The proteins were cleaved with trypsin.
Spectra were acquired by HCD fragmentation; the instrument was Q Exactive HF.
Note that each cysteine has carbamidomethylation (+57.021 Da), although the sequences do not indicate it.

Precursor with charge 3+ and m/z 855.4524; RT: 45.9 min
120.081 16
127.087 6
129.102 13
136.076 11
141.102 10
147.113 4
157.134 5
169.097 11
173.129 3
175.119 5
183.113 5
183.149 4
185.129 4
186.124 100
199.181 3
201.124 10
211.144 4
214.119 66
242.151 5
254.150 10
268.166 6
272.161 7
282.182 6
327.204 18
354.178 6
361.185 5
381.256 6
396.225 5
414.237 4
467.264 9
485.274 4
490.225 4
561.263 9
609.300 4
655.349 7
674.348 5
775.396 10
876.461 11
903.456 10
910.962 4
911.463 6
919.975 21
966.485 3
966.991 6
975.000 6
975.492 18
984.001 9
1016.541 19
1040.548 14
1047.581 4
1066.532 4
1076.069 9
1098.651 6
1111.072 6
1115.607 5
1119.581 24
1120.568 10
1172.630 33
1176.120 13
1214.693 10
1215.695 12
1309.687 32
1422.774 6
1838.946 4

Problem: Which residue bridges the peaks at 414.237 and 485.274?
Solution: Peak-to-peak difference 71.037; matches alanine (A), residue mass 71.037.

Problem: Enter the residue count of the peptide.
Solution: A total of 25 residues.

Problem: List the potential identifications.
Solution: NVISALQSGGNTIHGVLQTLAERGE
How sure: 99%
Other possibilities: none close

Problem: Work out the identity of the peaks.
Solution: y3 = 361.19; y4 = 490.23; y5 = 561.26; y6 = 674.35; y7 = 775.40; y8 = 903.46; y9 = 1016.54; y10 = 1115.61; y11 = 1172.63; y12 = 1309.69; y12++ = 655.35; y13 = 1422.77; y17++ = 876.46; y18 = 1838.95; y18++ = 919.98; y19++ = 984.00; y20++ = 1040.55; y21++ = 1076.07; y22++ = 1119.58; y23++ = 1176.12; b2 = 214.12; b3 = 327.20; b4 = 414.24; b5 = 485.27; y18-H2O++ = 910.96; y18-NH3++ = 911.46; y19-H2O++ = 975.00; y19-NH3++ = 975.49; y22-NH3++ = 1111.07; b4-H2O = 396.23; b5-H2O = 467.26; a2 = 186.12; int. AL-CO = 157.13; int. IS-CO = 173.13; int. IS-H2O = 183.11; int. AL = 185.13; int. IS = 201.12; int. LQ = 242.15; int. ISA-H2O = 254.15; int. ISA = 272.16

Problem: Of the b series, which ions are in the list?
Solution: b2, b3, b4 and b5.